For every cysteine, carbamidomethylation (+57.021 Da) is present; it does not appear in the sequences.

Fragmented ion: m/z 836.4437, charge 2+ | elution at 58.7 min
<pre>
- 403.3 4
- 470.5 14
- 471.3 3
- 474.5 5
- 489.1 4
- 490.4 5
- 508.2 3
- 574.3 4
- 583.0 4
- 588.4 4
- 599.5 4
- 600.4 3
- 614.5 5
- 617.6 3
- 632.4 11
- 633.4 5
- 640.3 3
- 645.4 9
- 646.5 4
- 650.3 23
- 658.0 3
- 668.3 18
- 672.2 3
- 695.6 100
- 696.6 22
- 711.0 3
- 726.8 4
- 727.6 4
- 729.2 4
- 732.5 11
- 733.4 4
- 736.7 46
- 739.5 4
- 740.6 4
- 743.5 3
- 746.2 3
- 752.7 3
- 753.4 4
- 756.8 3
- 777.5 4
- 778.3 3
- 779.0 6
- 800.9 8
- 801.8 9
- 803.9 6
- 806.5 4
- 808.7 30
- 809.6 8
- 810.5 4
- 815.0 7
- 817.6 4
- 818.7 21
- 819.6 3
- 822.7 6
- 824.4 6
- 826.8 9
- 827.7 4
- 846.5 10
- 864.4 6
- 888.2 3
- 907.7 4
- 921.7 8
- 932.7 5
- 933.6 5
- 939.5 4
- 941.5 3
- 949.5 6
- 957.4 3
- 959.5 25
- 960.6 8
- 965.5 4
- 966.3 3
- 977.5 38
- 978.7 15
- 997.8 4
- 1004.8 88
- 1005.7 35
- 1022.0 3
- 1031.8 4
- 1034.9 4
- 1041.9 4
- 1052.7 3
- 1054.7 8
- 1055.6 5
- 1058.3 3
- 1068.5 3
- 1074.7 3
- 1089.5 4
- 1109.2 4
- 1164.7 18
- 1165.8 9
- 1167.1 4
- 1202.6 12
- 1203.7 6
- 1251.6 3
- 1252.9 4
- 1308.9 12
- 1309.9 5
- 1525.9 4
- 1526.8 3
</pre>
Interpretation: EAYGSCPVLPQPILK
Probability: 0.99
Mods: only the fixed ones
Theoretical neutral mass: 1670.8702 Da
Mass error: +1.6 ppm
Matched intensity: 63%
Bond coverage: 9 of 14
Source protein: non-specific serine/threonine protein kinase (Araf, E9Q0P8)
Protein positions: 18-32
Species: Mus musculus
Observed mass: 1670.873 Da
Order not fixed by the main ion series: E1-A2, G4-S5, P12-K15
Annotation: 695.6 [y6], 1004.8 [y9], 736.7 [y13(2+)], 977.5 [b9], 1005.7 [y9 13C], 808.7 [y7], 959.5 [b9-H2O], 650.3 [b6-H2O], 696.6 [y6 13C], 1164.7 [y10], 668.3 [b6], 978.7 [b9 13C], 470.5 [y4], 1308.9 [y12], 1202.6 [b11], 846.5 [b8-H2O], 1165.8 [y10 13C], 960.6 [b9-H2O 13C], 809.6 [y7 13C], 949.5 [a9], 864.4 [b8], 1203.7 [b11 13C], 490.4 [b5-H2O], 1309.9 [y12 13C], 403.3 [b4-H2O], 907.7 [y8], 640.3 [a6], 508.2 [b5], 1074.7 [b10]

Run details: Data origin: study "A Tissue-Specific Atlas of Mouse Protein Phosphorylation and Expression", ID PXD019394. Sample organism: Mus musculus. Recorded for this sample: run type: fraction series; material: brain; extract: whole proteome, in-gel tryptic digest; fraction: 10. Enzyme used for proteolysis: trypsin. MS/MS on LTQ Orbitrap, fragmentation by CID. MS2 resolution: low (0.5 m/z tolerance).